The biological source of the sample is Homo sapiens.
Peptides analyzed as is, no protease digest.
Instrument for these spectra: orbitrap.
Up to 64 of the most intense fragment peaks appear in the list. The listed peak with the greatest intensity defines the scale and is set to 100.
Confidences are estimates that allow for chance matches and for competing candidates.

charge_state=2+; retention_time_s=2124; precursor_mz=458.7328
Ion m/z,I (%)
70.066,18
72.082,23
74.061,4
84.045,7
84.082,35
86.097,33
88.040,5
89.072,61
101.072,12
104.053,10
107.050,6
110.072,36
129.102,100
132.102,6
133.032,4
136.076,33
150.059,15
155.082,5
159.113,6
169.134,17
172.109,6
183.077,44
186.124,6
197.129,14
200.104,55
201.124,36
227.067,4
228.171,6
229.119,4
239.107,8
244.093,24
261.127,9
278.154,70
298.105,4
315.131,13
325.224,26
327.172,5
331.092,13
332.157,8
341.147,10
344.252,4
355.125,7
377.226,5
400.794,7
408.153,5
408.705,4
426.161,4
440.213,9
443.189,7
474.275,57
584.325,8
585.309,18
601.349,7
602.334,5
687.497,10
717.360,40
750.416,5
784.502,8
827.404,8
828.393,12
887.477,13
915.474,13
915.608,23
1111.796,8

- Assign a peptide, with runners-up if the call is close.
  AQDQPVKM, probability 99%

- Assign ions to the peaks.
  150.059 y1, 278.154 y2, 377.226 y3, 474.275 y4, 602.334 y5, 717.360 y6, 200.104 b2, 315.131 b3, 443.189 b4, 261.127 y2-NH3, 585.309 y5-NH3, 827.404 y7-H2O, 828.393 y7-NH3, 183.077 b2-NH3, 298.105 b3-NH3, 426.161 b4-NH3, 172.109 a2, 325.224 internal-PVK, 341.147 internal-DQP, 440.213 internal-DQPV, 70.066 immonium P, 72.082 immonium V, 84.045 immonium Q-NH3, 84.082 immonium K-NH3, 88.040 immonium D, 101.072 immonium Q, 104.053 immonium M

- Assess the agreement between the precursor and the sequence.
  By calculation the m/z is 458.7315, which means an error of +2.9 ppm.

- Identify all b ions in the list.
  b2, b3 and b4.

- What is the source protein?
  Glycylpeptide N-tetradecanoyltransferase 1 (NMT1, P30419), residues 74 to 81.

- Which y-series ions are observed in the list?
  y1, y2, y3, y4, y5 and y6.